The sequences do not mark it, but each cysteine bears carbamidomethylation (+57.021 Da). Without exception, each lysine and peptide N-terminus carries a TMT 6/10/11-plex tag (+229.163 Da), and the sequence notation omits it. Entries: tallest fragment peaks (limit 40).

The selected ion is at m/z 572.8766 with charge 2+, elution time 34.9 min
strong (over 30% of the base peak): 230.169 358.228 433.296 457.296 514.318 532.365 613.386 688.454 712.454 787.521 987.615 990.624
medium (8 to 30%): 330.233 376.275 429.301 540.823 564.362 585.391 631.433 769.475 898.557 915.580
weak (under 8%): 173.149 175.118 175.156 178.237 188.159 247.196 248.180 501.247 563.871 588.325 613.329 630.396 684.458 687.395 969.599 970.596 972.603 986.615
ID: QVGVVGK (firm)
Mods: only the fixed ones; Molecular formula: C46[13C]8H95N11[15N]2O13; Mass error: +0.4 ppm; Matched intensity: 71%; Protein match: Iron-responsive element-binding protein 1 (ACO1, A0ABI7X6T6); Measured neutral mass: 1143.739 Da; Order not fixed by the main ion series: none
Peak identities:
y1 376.28
y2 433.30
y3 532.37
y4 631.43
y5 688.45
y6 787.52
b1 358.23
b2 457.30
b3 514.32
b4 613.39
b5 712.45
b6 769.48
a1 330.23
a2 429.30
a4 585.39
a5 684.46
prec-H2O^2 563.87
prec-NH3^2 564.36
cleaved tag 230.17

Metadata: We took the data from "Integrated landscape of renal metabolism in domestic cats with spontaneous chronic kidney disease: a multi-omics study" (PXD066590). The biological material was derived from Felis catus. Peptides were produced with trypsin as the protease. The peptides were measured on Orbitrap Fusion Lumos.